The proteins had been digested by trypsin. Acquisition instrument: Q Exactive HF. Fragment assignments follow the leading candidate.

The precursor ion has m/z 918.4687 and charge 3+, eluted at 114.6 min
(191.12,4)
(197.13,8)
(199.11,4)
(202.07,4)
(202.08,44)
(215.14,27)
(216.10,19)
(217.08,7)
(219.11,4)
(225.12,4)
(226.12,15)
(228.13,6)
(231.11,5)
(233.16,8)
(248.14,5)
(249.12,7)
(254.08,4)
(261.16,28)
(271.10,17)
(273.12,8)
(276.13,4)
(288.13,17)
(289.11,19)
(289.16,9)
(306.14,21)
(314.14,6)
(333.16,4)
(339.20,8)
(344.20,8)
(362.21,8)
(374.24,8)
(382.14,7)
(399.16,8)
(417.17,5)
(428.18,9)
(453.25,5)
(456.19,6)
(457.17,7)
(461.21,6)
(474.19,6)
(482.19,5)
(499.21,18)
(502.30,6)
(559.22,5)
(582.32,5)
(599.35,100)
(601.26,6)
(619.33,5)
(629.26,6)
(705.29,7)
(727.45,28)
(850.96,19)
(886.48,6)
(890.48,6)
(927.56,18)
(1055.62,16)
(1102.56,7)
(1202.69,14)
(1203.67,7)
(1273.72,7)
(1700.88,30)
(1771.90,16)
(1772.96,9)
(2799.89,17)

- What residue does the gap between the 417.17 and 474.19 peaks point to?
  The spacing of 57.02 matches glycine (G), whose residue mass is 57.02.

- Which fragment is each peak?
  - y(2), 261.16
- y(3), 374.24
- y(5), 502.30
- y(6), 599.35
- y(7), 727.45
- y(9), 927.56
- y(10), 1055.62
- y(11), 1202.69
- y(12), 1273.72
- y(16), 1700.88
- y(16)++, 850.96
- y(17), 1771.90
- y(17)++, 886.48
- b(2), 202.08
- b(3), 289.11
- b(4), 417.17
- b(5), 474.19
- y(6)-NH3, 582.32
- b(3)-H2O, 271.10
- b(4)-H2O, 399.16
- b(5)-H2O, 456.19
- b(5)-NH3, 457.17
- b(7)-NH3, 705.29
- internal FA-CO, 191.12
- internal TL-H2O, 197.13
- internal PT, 199.11
- internal TL, 215.14
- internal SQ, 216.10
- internal TD, 217.08
- internal FA, 219.11
- internal PGA, 226.12
- internal LN, 228.13
- internal FT-H2O, 231.11
- internal FQ-CO, 248.14
- internal FT, 249.12
- internal SQG, 273.12
- internal FQ, 276.13
- internal GFT-H2O, 288.13
- internal GFT, 306.14
- internal PTD, 314.14
- internal QGF, 333.16
- internal PGAL, 339.20
- internal FTL-H2O, 344.20
- internal FTL, 362.21
- internal PTDN, 428.18
- internal PTDNA, 499.21

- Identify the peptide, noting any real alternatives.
  SNSQGFTLFAPTDNAFQSLKPGALNK, almost certain

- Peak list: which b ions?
  b2, b3, b4 and b5.

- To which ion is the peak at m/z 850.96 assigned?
  m/z 850.96 is identified as y(16)++, representing the last 16 residues (PTDNAFQSLKPGALNK), charge 2+.

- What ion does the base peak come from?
  What appears at m/z 599.35 is y(6), namely the last 6 residues (PGALNK), charge 1+.